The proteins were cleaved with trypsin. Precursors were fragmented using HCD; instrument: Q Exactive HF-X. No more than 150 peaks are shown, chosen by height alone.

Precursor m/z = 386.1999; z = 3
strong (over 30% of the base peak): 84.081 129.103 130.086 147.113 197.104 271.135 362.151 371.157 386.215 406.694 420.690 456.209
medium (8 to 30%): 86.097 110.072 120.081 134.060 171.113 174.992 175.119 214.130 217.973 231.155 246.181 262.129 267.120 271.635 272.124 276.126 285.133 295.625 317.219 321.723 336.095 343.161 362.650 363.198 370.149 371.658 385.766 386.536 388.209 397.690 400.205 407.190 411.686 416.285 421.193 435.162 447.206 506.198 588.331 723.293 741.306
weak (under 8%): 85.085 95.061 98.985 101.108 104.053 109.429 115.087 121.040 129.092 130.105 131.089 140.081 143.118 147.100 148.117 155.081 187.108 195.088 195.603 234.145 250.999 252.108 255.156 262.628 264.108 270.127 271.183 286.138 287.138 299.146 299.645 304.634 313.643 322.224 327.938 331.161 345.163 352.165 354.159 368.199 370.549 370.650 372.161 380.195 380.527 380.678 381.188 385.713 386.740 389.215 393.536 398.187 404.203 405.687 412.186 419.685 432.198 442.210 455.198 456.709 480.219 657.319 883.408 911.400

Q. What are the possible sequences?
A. GRW[+31.9898]HGDVAVK, probability 90%

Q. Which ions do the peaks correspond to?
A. 147.113 = y1; 246.181 = y2; 317.219 = y3; 416.285 = y4; 588.331 = y6; 363.198 = y7^2; 214.130 = b2; 432.198 = b3; 285.133 = b4^2; 313.643 = b5^2; 741.306 = b6; 371.157 = b6^2; 420.690 = b7^2; 456.209 = b8^2; 129.103 = y1-18; 130.086 = y1-17; 197.104 = b2-17; 276.126 = b4-18^2; 723.293 = b6-18; 362.151 = b6-18^2; 411.686 = b7-18^2; 447.206 = b8-18^2; 404.203 = a3; 380.195 = prec-18^3; 143.118 = internal VA-28; 171.113 = internal VA; 195.088 = internal HG; 272.124 = internal GDV; 286.138 = internal DVA; 343.161 = internal GDVA; 84.081 = Imm-K-17; 101.108 = Imm-K; 110.072 = Imm-H; 85.085 = Imm-K-17 M+1; 130.105 = y1-18 M+1; 131.089 = y1-17 M+1; 148.117 = y1 M+1; 362.650 = b6-18^2 M+1; 371.658 = b6^2 M+1; 372.161 = b6^2 M+2; 380.527 = prec-18^3 M+1; 412.186 = b7-18^2 M+1; 421.193 = b7^2 M+1; 456.709 = b8^2 M+1

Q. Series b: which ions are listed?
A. b2, b3, b4, b5, b6, b7 and b8.

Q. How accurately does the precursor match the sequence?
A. The calculated m/z is 386.2001, so the error is -0.5 ppm.

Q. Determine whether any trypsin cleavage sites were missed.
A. Cleavage was missed after R2, for a total of 1.

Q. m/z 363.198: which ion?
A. m/z 363.198 is due to y7^2, that is, the last 7 residues (HGDVAVK), charge 2+.